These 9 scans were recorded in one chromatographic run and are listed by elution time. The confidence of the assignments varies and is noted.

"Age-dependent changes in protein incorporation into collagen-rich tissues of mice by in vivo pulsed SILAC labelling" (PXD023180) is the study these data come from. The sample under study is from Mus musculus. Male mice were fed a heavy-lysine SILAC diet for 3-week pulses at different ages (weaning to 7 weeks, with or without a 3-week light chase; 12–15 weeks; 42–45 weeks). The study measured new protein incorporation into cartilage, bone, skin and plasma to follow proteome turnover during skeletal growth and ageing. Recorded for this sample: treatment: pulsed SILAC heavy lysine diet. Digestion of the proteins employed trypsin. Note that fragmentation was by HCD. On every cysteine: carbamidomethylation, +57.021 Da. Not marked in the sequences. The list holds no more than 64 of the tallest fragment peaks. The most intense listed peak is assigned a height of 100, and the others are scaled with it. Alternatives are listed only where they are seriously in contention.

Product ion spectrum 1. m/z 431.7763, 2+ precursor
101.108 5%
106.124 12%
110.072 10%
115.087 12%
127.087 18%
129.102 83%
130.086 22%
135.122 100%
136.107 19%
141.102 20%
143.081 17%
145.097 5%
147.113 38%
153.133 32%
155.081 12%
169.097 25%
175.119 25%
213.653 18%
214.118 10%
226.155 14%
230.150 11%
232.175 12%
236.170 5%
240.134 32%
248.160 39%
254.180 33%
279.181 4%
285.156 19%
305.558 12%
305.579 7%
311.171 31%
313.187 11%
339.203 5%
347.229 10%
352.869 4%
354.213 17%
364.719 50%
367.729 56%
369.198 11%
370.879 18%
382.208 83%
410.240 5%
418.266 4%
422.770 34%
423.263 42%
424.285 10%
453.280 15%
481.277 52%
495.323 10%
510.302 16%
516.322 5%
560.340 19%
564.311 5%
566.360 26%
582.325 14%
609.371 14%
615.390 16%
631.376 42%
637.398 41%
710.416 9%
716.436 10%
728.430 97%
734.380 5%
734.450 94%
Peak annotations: y1-18 (135.12), y6 (728.43), y6^2 (364.72), y5 (631.38), prec-17^2 (423.26), prec-18^2 (422.77), y1 (153.13), y1-17 (136.11), b2 (232.18), b6 (710.42)
Candidates, best first:
- K[Label:13C(6)]PGR[Label:13C(6)]CVK[Label:13C(6)]: 90%
Chemical formula: C17[13C]18H65N13O9S; Bonds covered: 3 of 6; Protein: Antileukoproteinase (Slpi, P97430); Protein's organism: Mus musculus; Order not shown by the fragments: G3-V6

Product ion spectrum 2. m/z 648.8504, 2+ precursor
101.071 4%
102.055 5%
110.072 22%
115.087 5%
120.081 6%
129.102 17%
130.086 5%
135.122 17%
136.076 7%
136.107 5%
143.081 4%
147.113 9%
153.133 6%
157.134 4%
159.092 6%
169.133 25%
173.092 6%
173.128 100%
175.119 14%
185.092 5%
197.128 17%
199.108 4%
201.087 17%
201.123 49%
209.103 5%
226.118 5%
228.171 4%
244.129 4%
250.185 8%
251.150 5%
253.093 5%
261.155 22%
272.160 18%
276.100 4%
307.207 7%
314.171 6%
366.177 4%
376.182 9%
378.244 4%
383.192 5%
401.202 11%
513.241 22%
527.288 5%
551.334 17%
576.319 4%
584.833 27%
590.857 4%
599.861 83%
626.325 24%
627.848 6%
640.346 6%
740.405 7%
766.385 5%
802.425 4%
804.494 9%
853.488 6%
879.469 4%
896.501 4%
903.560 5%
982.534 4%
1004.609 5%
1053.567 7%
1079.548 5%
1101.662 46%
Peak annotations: a2 (173.13), b2 (201.12), y5 (626.33), y4 (513.24), y2 (261.16), Imm-H (110.07), b3 (272.16), y1-18 (129.10), AE internal (201.09), b4 (401.20), y3 (376.18), y1 (147.11), LAE internal (314.17), AE-28 internal (173.09), Imm-E (102.06), IH internal (251.15), HD internal (253.09), y1-17 (130.09), y9-17 (1079.55), y6-17 (766.39), b4-18 (383.19), y7 (896.50), y2-17 (244.13), y7-17 (879.47), IHD internal (366.18)
Candidates, best first:
- SLAELR[Deamidated]IHDNK: 90%
Chemical formula: C55H93N17O19; Bonds covered: 8 of 10; Protein: Asporin (Aspn, Q99MQ4); Protein's organism: Mus musculus; Order not shown by the fragments: S1-L2, L5-R6

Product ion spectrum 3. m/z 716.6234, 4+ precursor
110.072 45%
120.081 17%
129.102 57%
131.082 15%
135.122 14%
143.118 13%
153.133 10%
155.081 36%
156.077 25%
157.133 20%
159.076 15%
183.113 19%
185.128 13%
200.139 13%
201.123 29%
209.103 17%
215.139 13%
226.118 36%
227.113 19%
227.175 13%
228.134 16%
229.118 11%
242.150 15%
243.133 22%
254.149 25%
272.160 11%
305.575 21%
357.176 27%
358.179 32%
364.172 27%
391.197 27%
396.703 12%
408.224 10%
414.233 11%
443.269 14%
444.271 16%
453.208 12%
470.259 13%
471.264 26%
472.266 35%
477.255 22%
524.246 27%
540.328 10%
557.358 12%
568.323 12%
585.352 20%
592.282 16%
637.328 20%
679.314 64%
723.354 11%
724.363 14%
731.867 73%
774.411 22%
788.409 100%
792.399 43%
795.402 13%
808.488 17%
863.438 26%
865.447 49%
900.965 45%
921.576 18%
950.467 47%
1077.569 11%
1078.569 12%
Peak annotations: b16^2 (788.41), b15^2 (731.87), y6 (679.31), b18^2 (865.45), y9 (950.47), Imm-H (110.07), b19^2 (900.97), y7 (792.40), PG internal (155.08), PGA internal (226.12), LS internal (201.12), VADA internal (357.18), y3 (364.17), y8 (863.44), y1 (156.08), ALS-18 internal (254.15), y4 (477.26), AL-28 internal (157.13), LS-18 internal (183.11), y2 (227.11), y2-18 (209.10), y5 (592.28), GAL internal (242.15), SA internal (159.08), SA-28 internal (131.08), AL internal (185.13), SDLH internal (453.21), y7^2 (396.70), ALS internal (272.16), b15-17^2 (723.35), b4 (414.23), LD internal (229.12)
Candidates, best first:
- KVADALANAAGHLDDLPGALSALSDLHAH: 99%
Chemical formula: C124H199N37O41; Bonds covered: 14 of 28; Termini: one end was not made by the enzyme; Order not shown by the fragments: K1-D4, A5-D15, P17-G18

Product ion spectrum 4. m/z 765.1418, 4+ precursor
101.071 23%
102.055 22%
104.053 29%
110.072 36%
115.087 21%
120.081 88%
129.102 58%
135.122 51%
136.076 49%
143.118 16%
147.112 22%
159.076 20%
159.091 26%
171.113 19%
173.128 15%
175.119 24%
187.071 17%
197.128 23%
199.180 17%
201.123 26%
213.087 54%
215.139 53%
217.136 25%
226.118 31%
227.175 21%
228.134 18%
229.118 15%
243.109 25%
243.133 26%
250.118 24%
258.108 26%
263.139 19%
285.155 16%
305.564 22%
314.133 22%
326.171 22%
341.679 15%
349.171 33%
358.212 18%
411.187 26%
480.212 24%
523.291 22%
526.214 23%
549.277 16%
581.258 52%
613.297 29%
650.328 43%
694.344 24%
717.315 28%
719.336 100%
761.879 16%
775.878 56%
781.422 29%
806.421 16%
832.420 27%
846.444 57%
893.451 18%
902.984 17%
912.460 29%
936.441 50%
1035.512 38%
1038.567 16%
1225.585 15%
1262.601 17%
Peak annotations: b13^2 (719.34), y1-18 (129.10), b14^2 (775.88), y5 (581.26), Imm-H (110.07), y3 (349.17), b2-18 (226.12), Imm-M (104.05), b8 (912.46), b11^2 (613.30), b7 (781.42), b15^2 (832.42), PDTP internal (411.19), y4 (480.21), y6 (694.34), PDTPD internal (526.21), Imm-Q (101.07), PDI internal (326.17), PDT internal (314.13), y1 (147.11), y11-17 (1262.60), b11 (1225.59), b6^2 (341.68)
Candidates, best first:
- DKTSIHVMPDTPDILLSRVN[Deamidated]QITMSDK at M+2: 60%
- DKTSIHVMPDTPDILLSRVNQ[Deamidated]ITMSDK at M+2: 15%
- DKTSIHVMPDTPDILLSRVNQITMSDK at M+3: 15%
Protein: Nebulin (Neb, A0A571BF58); Protein's organism: Mus musculus

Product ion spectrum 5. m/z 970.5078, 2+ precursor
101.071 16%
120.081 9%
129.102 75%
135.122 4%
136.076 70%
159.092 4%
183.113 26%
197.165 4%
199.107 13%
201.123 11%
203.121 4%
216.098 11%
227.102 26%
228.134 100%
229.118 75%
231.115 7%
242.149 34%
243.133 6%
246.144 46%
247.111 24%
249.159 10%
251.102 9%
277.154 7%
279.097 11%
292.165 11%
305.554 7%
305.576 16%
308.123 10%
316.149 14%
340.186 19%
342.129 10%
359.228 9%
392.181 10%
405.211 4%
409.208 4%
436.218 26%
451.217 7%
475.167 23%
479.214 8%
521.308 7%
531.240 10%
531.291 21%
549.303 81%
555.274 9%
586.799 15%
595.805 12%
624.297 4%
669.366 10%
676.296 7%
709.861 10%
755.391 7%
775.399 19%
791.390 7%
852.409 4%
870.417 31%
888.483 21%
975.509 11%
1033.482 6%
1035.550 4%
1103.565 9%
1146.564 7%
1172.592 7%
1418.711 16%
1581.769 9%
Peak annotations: y2-18 (228.13), b5 (549.30), y2-17 (229.12), Imm-Y (136.08), y2 (246.14), IQ internal (242.15), b4 (436.22), LS-18 internal (183.11), PE internal (227.10), b5-18 (531.29), b8 (888.48), IPE internal (340.19), b7 (775.40), Imm-Q (101.07), b13 (1418.71), b11-18^2 (586.80), SLD internal (316.15), PE-28 internal (199.11), b11^2 (595.81), DY internal (279.10), LS internal (201.12), b9 (975.51), YK internal (292.17), SQ internal (216.10), LDY internal (392.18), b13^2 (709.86), b3 (308.12), YI-28 internal (249.16), y3 (359.23), b10 (1103.57), b14 (1581.77), DY-28 internal (251.10), PELSQ internal (555.27), SLDY internal (479.21), b14^2 (791.39), b11-18 (1172.59), a5 (521.31), YI internal (277.15), EL internal (243.13), YIQ internal (405.21)
Candidates, best first:
- SGYKIPELSQSLDYIQV: 99%
Chemical formula: C88H138N20O29; Bonds covered: 11 of 16; Termini: one end was not made by the enzyme; Order not shown by the fragments: S1-Y3, P6-E7, L12-D13, Q16-V17

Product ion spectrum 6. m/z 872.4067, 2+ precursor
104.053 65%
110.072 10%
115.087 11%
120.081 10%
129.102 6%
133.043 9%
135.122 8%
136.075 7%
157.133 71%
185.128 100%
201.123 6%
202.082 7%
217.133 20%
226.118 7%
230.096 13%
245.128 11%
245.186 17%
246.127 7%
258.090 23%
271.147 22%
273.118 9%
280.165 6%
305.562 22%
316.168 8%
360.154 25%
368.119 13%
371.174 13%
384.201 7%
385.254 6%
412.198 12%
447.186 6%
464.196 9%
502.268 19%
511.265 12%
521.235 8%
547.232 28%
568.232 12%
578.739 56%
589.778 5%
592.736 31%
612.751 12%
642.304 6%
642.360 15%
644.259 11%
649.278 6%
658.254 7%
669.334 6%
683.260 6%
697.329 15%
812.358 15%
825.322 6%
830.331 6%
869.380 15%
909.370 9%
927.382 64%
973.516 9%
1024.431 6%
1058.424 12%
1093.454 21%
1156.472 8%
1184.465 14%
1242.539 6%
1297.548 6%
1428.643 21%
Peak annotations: b2 (185.13), a2 (157.13), Imm-M (104.05), PFD internal (360.15), y12 (1428.64), y4 (502.27), y2 (245.19), y7 (869.38), PFDSLH internal (697.33), PCL internal (371.17), HDD internal (368.12), Imm-H (110.07), Imm-F (120.08), Imm-C(cam) (133.04), b3 (316.17), PFDS internal (447.19), b11 (1242.54)
Candidates, best first:
- ALMPFDSLHDDPCLL: 65%
- something unlisted: 35%

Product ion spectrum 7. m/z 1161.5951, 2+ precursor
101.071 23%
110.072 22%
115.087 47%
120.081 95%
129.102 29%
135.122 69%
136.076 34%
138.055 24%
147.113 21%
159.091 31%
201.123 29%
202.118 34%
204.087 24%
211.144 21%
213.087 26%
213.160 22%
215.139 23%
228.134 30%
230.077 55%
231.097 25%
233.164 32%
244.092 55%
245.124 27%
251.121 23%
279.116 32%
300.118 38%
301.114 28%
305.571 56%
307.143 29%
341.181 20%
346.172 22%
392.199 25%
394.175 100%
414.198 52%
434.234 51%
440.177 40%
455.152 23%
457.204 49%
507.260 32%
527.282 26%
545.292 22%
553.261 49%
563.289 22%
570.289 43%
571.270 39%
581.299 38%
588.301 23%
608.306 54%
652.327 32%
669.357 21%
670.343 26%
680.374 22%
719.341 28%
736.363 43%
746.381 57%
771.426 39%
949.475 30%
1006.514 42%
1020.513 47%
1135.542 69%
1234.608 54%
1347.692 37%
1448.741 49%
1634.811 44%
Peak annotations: y3 (394.18), y10 (1135.54), y11 (1234.61), y5 (608.31), y13 (1448.74), b4-17 (457.20), y9 (1020.51), y14 (1634.81), y6 (736.36), b5-17 (570.29), b3-18 (300.12), y12 (1347.69), y4 (507.26), Imm-W (159.09), y8 (949.48), y1-18 (129.10), y2 (307.14), DAN internal (301.11), y6-17 (719.34), b2-18 (213.09), b2 (231.10), Imm-Q (101.07), y1 (147.11), b6-17 (669.36)
Candidates, best first:
- ETSRLVWTLVDANVQTLSCK at M+2: 90%
Chemical formula: C100H166N28O33S; Bonds covered: 14 of 19; Protein: Titin (Ttn, A2ASS6); Protein's organism: Mus musculus; Order not shown by the fragments: E1-T2, S3-V6, N13-V14

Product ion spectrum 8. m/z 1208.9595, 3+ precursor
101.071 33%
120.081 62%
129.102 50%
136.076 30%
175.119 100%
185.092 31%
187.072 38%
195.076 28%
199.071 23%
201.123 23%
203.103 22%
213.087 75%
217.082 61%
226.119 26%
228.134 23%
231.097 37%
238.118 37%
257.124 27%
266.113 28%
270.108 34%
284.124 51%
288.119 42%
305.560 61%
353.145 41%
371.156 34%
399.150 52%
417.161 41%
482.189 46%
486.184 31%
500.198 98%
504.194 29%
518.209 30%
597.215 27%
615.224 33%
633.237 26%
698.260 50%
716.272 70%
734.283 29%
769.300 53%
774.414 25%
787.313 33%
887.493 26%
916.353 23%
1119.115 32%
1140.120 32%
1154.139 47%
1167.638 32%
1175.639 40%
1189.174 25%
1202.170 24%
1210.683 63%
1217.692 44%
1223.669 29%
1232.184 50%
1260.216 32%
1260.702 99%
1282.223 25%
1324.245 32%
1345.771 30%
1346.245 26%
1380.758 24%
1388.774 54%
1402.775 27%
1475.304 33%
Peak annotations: y1 (175.12), b5-18 (500.20), b2-18 (213.09), b7-18 (716.27), Imm-F (120.08), b4-18 (399.15), b3-18 (284.12), TAD internal (288.12), b4 (417.16), b2 (231.10), TAD-18 internal (270.11), b6-18 (615.22), b8-18 (787.31), Imm-Y (136.08), b5 (518.21), b7 (734.28), b6 (633.24), y15^2 (887.49), b9-18 (916.35), a2 (203.10)
Candidates, best first:
- ETADTDTAEQ[Deamidated]VIASFRILASDKPYILAEELRR at M+2: 40%
- ETADTDTAEQVIASFRILASDKPYILAEELRR at M+3: 20%
- something unlisted: 40%

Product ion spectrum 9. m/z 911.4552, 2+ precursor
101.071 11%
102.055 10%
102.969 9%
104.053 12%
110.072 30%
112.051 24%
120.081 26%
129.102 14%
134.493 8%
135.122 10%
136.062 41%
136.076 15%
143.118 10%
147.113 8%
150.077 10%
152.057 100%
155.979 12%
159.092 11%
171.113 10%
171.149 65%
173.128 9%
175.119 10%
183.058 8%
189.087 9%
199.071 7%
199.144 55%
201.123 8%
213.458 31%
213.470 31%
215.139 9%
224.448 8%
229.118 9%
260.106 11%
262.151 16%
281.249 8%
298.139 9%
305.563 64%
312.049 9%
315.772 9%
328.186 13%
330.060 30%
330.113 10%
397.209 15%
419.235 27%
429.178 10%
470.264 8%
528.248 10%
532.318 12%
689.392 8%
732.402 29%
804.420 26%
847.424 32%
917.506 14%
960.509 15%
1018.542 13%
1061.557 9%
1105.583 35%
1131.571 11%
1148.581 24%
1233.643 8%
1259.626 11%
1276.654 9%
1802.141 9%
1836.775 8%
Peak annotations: a2 (171.15), b2 (199.14), y7 (847.42), y6 (732.40), y3 (419.24), y10 (1148.58), y2 (262.15), b4-18 (397.21), y8 (960.51), b3 (328.19), y4 (532.32), Imm-M (104.05), y11-17 (1259.63), y10-17 (1131.57), Imm-Q (101.07), Imm-E (102.06), y1 (175.12), b5-18 (528.25), y9 (1061.56), y11 (1276.65)
Candidates, best first:
- VVESMQSTLDAEIR[Deamidated]SR: 90%
Chemical formula: C74H128N22O29S; Bonds covered: 12 of 15; Order not shown by the fragments: S4-M5, A11-E12